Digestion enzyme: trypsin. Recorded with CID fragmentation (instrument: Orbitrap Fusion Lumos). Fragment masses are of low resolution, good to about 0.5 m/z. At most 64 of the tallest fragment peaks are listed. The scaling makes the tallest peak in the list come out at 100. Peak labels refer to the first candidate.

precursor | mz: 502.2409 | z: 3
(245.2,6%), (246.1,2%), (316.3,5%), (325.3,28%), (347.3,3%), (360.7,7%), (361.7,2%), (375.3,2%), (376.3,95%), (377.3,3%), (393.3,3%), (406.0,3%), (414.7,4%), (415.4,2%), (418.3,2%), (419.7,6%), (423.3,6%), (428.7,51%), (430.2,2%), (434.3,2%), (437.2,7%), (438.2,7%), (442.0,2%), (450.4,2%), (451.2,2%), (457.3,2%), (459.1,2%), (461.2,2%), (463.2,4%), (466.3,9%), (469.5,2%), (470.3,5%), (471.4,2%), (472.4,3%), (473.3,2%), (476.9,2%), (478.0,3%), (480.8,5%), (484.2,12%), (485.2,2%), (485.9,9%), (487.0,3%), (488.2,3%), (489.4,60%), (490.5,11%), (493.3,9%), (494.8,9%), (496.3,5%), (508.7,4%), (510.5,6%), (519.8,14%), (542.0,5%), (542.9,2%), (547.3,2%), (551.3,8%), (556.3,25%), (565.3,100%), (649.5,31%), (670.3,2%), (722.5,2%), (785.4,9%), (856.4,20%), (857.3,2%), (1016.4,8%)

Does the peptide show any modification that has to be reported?
Yes. To be listed: carbamidomethylation on C6, carbamidomethylation on C9 and a TMT 6/10/11-plex tag on K11.

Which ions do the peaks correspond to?
b10++ = 565.3 | y1+ = 376.3 | y2+ = 489.4 | b8++ = 428.7 | y3+ = 649.5 | y3++ = 325.3 | b10-H2O++ = 556.3 | b8+ = 856.4 | y2+ iso1 = 490.5 | b7+ = 785.4 | b9+ = 1016.4 | b4+ = 423.3 | y7++ = 542.0 | b9++ = 508.7 | b7++ = 393.3 | y2-NH3+ = 472.4 | y1+ iso1 = 377.3 | b8+ iso1 = 857.3 | b6+ = 670.3

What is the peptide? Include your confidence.
* HEGVSC[+57.0215]DAC[+57.0215]LK[+229.1629] [confident]

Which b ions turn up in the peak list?
b4, b6, b7, b8, b9 and b10.